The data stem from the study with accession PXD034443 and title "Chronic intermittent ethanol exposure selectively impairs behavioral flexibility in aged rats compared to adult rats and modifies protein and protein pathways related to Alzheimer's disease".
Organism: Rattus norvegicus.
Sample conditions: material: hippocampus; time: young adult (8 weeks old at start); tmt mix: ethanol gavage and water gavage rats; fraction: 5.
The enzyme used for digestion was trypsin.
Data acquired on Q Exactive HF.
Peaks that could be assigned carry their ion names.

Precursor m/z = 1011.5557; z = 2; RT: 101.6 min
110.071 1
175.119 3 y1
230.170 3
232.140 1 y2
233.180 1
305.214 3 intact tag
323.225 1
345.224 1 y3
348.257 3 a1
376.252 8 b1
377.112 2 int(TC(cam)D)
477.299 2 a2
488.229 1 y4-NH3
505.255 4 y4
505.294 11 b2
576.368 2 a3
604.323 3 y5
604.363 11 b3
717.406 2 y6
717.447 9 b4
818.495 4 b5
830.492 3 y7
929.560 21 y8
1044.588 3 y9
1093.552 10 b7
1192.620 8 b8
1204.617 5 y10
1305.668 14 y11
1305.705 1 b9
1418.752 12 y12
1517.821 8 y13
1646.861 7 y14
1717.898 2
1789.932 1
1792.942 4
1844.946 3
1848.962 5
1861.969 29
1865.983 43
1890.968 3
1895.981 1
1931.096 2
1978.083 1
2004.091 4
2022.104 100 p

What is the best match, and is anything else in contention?
(tmtpro)-AEVITC(cam)DVLLVC(cam)IGR [99%]

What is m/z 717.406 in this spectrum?
m/z 717.406 is due to y6, that is, the last 6 residues (LVCIGR), charge 1+.

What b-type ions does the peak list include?
b1, b2, b3, b4, b5, b7, b8 and b9.

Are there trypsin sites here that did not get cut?
There are none.

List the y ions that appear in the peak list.
y1, y2, y3, y4, y5, y6, y7, y8, y9, y10, y11, y12, y13 and y14.